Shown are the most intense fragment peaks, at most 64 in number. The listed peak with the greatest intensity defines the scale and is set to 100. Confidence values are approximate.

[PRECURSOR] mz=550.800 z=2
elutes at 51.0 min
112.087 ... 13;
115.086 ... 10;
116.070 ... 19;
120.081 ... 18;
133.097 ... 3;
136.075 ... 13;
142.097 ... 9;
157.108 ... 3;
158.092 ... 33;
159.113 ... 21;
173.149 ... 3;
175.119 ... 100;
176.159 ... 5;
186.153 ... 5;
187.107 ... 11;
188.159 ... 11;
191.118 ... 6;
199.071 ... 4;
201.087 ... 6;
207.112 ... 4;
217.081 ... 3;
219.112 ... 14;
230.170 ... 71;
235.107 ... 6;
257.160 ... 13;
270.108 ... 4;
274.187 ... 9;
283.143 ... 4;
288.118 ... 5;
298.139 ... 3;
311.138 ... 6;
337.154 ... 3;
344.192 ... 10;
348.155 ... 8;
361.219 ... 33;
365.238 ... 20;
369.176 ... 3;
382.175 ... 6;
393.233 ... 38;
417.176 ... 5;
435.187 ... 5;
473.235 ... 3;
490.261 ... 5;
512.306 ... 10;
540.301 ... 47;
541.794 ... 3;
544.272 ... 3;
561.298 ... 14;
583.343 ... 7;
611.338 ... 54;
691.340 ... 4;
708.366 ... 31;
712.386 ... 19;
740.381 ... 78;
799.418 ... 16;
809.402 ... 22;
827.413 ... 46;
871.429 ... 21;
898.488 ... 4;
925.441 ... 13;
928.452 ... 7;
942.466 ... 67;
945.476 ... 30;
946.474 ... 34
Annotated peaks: 112.087 is R-17 immonium, 120.081 is F immonium, 136.075 is Y immonium, 157.108 is y1-18, 158.092 is y1-17, 159.113 is int. SV-28, 175.119 is y1, 187.107 is int. SV, 191.118 is int. FA-28, 199.071 is int. ES-18, 201.087 is int. AE, 217.081 is int. ES, 219.112 is int. FA, 230.170 is cleaved tag, 257.160 is y2-17, 270.108 is int. AES-18, 274.187 is y2, 288.118 is int. AES, 344.192 is y3-17, 348.155 is int. FAE, 361.219 is y3, 365.238 is a1, 393.233 is b1, 435.187 is int. FAES, 473.235 is y4-17, 490.261 is y4, 512.306 is a2, 540.301 is b2, 541.794 is precursor-18^2, 544.272 is y5-17, 561.298 is y5, 583.343 is a3, 611.338 is b3, 691.340 is y6-17, 708.366 is y6, 712.386 is a4, 740.381 is b4, 799.418 is a5, 809.402 is b5-18, 827.413 is b5
Putative peptide: (tmt)-YFAESVR [secure, 99%]
PTMs: a TMT 6/10/11-plex tag on the N-terminus | Calculated mass: 1099.5865 Da | Stretches of unproven order: none

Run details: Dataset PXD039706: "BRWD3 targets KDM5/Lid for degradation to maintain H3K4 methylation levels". Material from Drosophila melanogaster was analysed. Sample details: material: embryos; time: 18-24 h after egg laying; extract: anti-HA immunoprecipitation; mixed conditions: BRWD3-HA IP and Oregon-R control IP, 3 replicates each. Digestion of the proteins employed trypsin. Instrument and fragmentation method: Orbitrap Fusion, HCD.